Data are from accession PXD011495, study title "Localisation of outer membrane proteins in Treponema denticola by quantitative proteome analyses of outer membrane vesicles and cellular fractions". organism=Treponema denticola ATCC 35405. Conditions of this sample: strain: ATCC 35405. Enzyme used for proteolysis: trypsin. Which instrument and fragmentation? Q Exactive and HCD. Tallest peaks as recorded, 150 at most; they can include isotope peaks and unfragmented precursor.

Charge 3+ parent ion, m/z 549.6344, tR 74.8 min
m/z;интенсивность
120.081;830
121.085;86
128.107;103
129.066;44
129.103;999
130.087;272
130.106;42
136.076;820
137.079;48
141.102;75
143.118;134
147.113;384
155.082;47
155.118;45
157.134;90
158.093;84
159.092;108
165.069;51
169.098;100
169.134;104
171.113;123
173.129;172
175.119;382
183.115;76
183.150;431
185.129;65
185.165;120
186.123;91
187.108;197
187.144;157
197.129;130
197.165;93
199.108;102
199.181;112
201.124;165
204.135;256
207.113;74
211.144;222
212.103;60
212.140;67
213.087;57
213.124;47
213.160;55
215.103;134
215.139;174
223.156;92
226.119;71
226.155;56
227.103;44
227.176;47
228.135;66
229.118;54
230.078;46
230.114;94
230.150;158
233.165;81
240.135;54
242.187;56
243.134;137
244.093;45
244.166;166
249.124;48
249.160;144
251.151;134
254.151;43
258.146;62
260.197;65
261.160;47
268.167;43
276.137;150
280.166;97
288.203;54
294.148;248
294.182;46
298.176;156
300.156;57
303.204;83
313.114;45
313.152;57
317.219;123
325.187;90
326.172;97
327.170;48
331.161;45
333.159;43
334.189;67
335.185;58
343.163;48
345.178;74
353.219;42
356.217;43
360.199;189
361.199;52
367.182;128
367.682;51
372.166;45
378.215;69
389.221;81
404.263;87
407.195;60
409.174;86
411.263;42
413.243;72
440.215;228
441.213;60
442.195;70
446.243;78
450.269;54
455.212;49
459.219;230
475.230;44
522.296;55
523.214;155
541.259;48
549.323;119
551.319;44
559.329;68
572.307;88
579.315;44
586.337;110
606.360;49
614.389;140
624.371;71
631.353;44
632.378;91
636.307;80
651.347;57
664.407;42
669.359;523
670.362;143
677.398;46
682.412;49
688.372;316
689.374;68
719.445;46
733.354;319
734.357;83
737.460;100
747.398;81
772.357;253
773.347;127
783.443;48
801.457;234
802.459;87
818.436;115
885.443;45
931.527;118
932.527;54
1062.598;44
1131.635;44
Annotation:
147.113	y1
294.148	y2
409.174	y3
523.214	y4
636.307	y5
733.354	y6
367.182	y6^2
276.137	b2
389.221	b3
631.353	b5
688.372	b6
801.457	b7
129.103	y1-H2O
130.087	y1-NH3
230.150	y2-CH4SO
345.178	y3-CH4SO
459.219	y4-CH4SO
572.307	y5-CH4SO
669.359	y6-CH4SO
335.185	y6-CH4SO^2
212.140	b2-CH4SO
624.371	b6-CH4SO
737.460	b7-CH4SO
783.443	b7-H2O
130.106	y1-H2O+i
367.682	y6^2+i
670.362	y6-CH4SO+i
689.374	b6+i
734.357	y6+i
802.459	b7+i
ID: M[+15.9949]KLELGIIPINDM[+15.9949]K
Posterior probability: 99%
Calculated monoisotopic mass: 1645.8783 Da; Mass error: +1.9 ppm; Matched intensity: 30%; Bonds covered: 11 of 13; Protein match: Glycine reductase complex proprotein GrdE2 (grdE-2, Q73KU7); Residues: 1-14; Protein's organism: Treponema denticola; Order not shown by the fragments: M1-K2, E4-L5